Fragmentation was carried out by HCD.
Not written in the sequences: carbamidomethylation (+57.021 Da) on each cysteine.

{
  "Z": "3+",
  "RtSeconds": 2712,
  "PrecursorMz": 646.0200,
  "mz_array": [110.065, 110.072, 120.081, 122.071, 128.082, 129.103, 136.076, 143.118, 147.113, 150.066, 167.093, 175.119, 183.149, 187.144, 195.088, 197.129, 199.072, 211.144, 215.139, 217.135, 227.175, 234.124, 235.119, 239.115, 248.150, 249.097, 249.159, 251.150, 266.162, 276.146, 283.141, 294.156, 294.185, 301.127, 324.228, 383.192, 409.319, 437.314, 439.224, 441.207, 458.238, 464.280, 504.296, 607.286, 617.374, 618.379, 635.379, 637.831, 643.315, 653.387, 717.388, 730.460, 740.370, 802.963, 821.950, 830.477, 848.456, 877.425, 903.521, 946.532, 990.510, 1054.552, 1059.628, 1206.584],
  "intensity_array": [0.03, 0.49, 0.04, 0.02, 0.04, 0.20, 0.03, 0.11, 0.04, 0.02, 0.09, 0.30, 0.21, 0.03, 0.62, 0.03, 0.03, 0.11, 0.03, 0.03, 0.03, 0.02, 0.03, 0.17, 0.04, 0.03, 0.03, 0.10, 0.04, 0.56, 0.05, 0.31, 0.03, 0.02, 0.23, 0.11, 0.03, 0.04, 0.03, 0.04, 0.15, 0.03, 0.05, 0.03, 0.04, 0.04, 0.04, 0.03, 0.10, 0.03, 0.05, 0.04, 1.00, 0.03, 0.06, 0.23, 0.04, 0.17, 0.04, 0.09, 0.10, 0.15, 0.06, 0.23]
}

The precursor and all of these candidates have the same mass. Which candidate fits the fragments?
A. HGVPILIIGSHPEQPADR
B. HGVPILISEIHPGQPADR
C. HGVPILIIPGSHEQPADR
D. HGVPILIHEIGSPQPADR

Answer: B, HGVPILISEIHPGQPADR. b and y ion matches: 9 for A, 16 for B, 9 for C and 9 for D.

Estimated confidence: very strong, 99%
Peak identities:
  110.072 imm(H)
  167.093 a2
  175.119 y1
  183.149 int(PI-CO)
  195.088 b2
  197.129 int(VP)
  211.144 int(PI)
  227.175 int(IL)
  235.119 int(HP)
  251.150 int(IH)
  266.162 a3
  276.146 b3-H2O
  283.141 int(PGQ)
  294.156 b3
  324.228 int(PIL)
  437.314 int(PILI)
  439.224 y8++
  441.207 y4-NH3
  458.238 y4
  504.296 b5
  617.374 b6
  643.315 y6
  653.387 int(PILISE)
  730.460 b7
  740.370 y7
  821.950 y15++
  877.425 y8
  946.532 b9
  990.510 y9
  1059.628 b10
  1206.584 y11